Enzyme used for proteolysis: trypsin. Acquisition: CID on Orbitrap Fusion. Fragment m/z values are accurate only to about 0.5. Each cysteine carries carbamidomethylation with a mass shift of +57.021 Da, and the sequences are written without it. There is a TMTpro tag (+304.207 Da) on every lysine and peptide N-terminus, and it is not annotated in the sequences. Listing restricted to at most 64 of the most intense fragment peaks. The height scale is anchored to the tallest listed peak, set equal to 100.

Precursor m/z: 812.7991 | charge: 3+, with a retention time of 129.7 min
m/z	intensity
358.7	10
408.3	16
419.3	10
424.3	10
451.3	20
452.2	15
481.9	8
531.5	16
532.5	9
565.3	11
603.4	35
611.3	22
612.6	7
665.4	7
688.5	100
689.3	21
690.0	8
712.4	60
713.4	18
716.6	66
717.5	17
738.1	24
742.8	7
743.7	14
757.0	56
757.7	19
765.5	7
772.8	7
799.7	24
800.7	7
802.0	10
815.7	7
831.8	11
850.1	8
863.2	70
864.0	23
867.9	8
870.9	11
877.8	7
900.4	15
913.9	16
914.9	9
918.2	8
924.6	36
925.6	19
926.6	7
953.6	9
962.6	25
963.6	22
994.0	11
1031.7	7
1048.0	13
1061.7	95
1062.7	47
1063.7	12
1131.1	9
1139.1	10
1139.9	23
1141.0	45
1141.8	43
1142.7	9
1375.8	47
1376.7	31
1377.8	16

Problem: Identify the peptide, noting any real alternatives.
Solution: NIAIVFVPCGHLVTCK
Estimated probability: 0.99

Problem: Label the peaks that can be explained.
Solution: 688.5: y9 2+ or b10 2+ | 1061.7: b7 or y6 | 863.2: b13 2+ | 716.6: b4 | 712.4: y3 | 757.0: b11 2+ | 1375.8: b10 or y9 | 924.6: y5 | 603.4: b3 | 962.6: b6 | 738.1: y10 2+ | 611.3: y2 | 451.3: y1 | 925.6: y5 isotope | 713.4: y3 isotope | 717.5: b4 isotope | 408.3: b5 2+ | 913.9: b14 2+ | 531.5: y6 2+ or b7 2+ | 419.3: b1 | 481.9: b6 2+ | 815.7: b5

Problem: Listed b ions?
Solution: b1, b3, b4, b5, b6, b11, b13 and b14.

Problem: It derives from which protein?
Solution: E3 ubiquitin-protein ligase XIAP (XIAP, P98170), residues 457 to 472.